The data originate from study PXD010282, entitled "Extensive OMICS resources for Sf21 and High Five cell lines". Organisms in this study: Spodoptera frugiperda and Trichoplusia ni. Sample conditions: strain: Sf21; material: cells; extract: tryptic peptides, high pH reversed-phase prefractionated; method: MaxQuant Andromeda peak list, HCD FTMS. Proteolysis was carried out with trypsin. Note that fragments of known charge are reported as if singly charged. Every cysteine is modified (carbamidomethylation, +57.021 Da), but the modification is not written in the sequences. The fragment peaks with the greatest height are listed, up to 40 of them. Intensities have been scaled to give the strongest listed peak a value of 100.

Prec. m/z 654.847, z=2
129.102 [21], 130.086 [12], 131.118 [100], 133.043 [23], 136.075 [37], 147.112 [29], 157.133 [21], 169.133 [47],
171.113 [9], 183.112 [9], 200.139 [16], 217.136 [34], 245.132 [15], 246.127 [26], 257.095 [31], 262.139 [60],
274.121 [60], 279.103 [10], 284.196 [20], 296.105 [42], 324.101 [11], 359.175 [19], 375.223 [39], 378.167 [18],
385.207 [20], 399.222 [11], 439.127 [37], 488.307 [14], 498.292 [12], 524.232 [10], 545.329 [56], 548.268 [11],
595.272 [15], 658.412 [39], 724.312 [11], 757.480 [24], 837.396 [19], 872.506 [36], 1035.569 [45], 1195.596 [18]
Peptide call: ICYDVLGLLDK
ID confidence: secure, 99%
Runners-up: nothing close
Formula: C59H97N13O18S
Explained intensity: 65%
Bond coverage: 10 of 10
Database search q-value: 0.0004
Termini: one end was not made by the enzyme
Fragment ions:
129.102 [21] = y1-H2O, 130.086 [12] = y1-NH3, 131.118 [100] = n/a, 133.043 [23] = imm C(cam), 136.075 [37] = imm Y, 147.112 [29] = y1, 157.133 [21] = n/a, 169.133 [47] = n/a,
171.113 [9] = internal LG, 183.112 [9] = n/a, 200.139 [16] = n/a, 217.136 [34] = n/a, 245.132 [15] = n/a, 246.127 [26] = a2, 257.095 [31] = n/a, 262.139 [60] = y2,
274.121 [60] = b2, 279.103 [10] = n/a, 284.196 [20] = internal LGL, 296.105 [42] = internal CY-CO, 324.101 [11] = internal CY, 359.175 [19] = n/a, 375.223 [39] = y3, 378.167 [18] = internal YDV,
385.207 [20] = internal DVLG, 399.222 [11] = internal GLLD, 439.127 [37] = internal CYD, 488.307 [14] = y4, 498.292 [12] = n/a, 524.232 [10] = n/a, 545.329 [56] = y5, 548.268 [11] = n/a,
595.272 [15] = n/a, 658.412 [39] = y6, 724.312 [11] = n/a, 757.480 [24] = y7, 837.396 [19] = n/a, 872.506 [36] = y8, 1035.569 [45] = y9, 1195.596 [18] = y10